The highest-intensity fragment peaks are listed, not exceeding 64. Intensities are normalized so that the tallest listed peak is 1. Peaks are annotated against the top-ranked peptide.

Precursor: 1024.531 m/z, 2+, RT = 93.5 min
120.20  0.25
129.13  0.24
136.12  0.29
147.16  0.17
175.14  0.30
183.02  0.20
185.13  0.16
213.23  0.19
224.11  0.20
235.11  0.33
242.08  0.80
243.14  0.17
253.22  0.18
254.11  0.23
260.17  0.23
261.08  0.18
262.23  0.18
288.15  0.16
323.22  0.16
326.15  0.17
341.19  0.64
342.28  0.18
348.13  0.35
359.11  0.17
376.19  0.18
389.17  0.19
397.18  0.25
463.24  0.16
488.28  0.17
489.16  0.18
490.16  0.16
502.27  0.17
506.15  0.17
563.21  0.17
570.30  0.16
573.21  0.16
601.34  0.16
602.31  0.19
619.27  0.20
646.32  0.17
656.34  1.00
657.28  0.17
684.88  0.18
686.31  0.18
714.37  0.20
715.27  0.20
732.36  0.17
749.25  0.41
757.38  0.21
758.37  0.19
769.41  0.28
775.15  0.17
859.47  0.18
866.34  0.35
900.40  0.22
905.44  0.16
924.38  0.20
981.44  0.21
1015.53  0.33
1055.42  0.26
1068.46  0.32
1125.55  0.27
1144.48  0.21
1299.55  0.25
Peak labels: 147.16 = y1+ | 260.17 = y2+ | 359.11 = y3+ | 656.34 = y6+ | 769.41 = y7+ | 900.40 = y8+ | 1068.46 = y10+ | 1125.55 = y11+ | 563.21 = y11++ | 1299.55 = y13+ | 242.08 = b2+ | 602.31 = b5+ | 749.25 = b6+ | 129.13 = y1-H2O+ | 224.11 = b2-H2O+ | 732.36 = b6-NH3+ | 905.44 = b8-H2O+ | 341.19 = b3+ or y3-H2O+ | 488.28 = y4+ or b4+ | 1015.53 = prec-H2O++ | 657.28 = y6+ 13C
Sequence: [Acetyl]-AQVFNFSSGPAMLPAEVLK
Certainty: very high, 99%
Molecular formula: C94H146N22O27S
Backbone bonds with an ion: 11 of 18

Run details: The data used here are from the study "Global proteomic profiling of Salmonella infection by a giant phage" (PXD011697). Sampled organism(s): Salmonella phage SPN3US. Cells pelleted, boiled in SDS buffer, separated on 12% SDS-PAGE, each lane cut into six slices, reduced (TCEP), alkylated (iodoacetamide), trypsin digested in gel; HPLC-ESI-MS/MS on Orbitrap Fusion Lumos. Conditions of this sample: material: cells; medium: M9CA medium with glucose. Enzymatic digestion was performed using trypsin. Measurements were performed with Orbitrap Fusion Lumos as the instrument. Fragment m/z values are accurate only to about 0.5.